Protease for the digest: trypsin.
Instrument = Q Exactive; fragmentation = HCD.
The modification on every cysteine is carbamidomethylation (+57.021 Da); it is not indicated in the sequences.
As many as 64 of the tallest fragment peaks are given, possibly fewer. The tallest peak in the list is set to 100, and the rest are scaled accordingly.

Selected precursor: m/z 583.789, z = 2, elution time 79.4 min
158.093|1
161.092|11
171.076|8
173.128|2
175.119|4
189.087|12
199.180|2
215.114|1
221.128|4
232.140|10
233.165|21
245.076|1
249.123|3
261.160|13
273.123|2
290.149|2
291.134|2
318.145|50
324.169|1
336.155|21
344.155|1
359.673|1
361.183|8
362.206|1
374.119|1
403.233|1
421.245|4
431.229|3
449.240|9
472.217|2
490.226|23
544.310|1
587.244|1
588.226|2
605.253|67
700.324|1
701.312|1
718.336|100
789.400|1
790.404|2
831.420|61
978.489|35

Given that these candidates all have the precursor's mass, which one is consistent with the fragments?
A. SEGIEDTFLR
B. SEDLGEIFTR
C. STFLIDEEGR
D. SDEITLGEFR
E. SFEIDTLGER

Candidate C.

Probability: 0.99
What each peak is:
* 718.336 = y6
* 605.253 = y5
* 831.420 = y7
* 318.145 = b3-H2O
* 978.489 = y8
* 490.226 = y4
* 233.165 = int. FL-CO
* 336.155 = b3
* 261.160 = int. FL
* 189.087 = b2
* 161.092 = a2
* 232.140 = y2
* 449.240 = b4
* 171.076 = b2-H2O
* 361.183 = y3
* 421.245 = a4
* 221.128 = int. TF-CO
* 175.119 = y1
* 249.123 = int. TF
* 431.229 = b4-H2O
* 472.217 = y4-H2O
* 588.226 = y5-NH3
* 701.312 = y6-NH3
* 158.093 = y1-NH3
* 359.673 = y6^2+
* 344.155 = y3-NH3
* 374.119 = int. DEE
* 245.076 = int. DE
* 700.324 = y6-H2O
* 587.244 = y5-H2O
* 215.114 = y2-NH3
* 362.206 = int. TFL
* 544.310 = b5-H2O